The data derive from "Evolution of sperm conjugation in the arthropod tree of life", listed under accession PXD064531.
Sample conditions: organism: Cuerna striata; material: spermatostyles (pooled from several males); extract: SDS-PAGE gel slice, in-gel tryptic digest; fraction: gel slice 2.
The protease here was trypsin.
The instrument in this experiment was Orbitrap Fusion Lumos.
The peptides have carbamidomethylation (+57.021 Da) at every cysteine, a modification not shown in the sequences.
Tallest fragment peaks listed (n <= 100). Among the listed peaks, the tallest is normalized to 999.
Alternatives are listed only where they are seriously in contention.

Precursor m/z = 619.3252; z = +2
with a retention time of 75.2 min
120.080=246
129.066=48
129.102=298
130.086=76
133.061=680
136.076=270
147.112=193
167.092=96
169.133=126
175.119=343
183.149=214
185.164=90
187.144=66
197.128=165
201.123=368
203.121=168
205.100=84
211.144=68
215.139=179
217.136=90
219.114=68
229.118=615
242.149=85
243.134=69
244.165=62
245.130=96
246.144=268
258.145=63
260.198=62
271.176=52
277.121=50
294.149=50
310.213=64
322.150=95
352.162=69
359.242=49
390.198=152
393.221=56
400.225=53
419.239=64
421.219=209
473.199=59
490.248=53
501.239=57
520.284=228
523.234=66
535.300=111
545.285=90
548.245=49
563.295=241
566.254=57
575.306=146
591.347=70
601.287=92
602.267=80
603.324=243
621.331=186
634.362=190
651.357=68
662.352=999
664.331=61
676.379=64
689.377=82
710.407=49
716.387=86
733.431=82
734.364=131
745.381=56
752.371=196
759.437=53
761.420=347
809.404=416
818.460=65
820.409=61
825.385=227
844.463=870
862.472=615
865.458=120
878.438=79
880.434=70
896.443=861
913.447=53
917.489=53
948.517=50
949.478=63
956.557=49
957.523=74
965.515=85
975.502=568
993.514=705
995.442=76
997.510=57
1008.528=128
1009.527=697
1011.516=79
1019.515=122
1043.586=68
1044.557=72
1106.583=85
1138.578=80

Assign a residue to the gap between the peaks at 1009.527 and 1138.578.
The residue matching the gap of 129.051 is glutamate (E), residue mass 129.043.

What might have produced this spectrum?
{"VELSFSSEALR": "99%"}

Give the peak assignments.
imm. F	120.080
y1	175.119
a2	201.123
b2	229.118
y2-NH3	271.176
y3	359.242
y5	575.306
y6	662.352
y7	809.404
y8-H2O	878.438
y8	896.443
y9	1009.527
y10	1138.578